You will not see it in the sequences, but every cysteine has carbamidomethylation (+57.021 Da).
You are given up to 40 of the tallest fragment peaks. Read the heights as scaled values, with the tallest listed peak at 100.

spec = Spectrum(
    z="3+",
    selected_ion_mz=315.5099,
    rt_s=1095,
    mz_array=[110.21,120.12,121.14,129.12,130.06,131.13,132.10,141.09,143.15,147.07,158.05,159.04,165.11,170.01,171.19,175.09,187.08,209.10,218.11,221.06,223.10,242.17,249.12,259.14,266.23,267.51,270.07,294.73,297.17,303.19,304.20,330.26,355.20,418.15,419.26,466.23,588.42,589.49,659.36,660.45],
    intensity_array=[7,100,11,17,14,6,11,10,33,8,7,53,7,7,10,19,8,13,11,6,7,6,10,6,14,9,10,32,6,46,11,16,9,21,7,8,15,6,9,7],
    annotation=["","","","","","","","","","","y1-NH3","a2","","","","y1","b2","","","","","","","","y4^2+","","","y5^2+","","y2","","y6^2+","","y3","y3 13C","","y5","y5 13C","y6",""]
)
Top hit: DAVAGLDKR
Probability correct: 99%
Modified residues: none; Mass error: -0.9 ppm; Explained intensity: 41%; Backbone bonds with an ion: 7 of 8; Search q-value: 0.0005; Precursor neutral mass: 943.508 Da; Order not fixed by the main ion series: D1-A2

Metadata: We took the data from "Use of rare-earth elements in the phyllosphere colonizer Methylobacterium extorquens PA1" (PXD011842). The specimen is from Methylorubrum extorquens PA1. Sample conditions: strain: PA1; material: bacterial cells; setting: in planta (Arabidopsis thaliana phyllosphere). The proteins were cleaved with trypsin. Note that the data were acquired on Orbitrap Fusion with HCD fragmentation. Fragment tolerance: 0.5 m/z.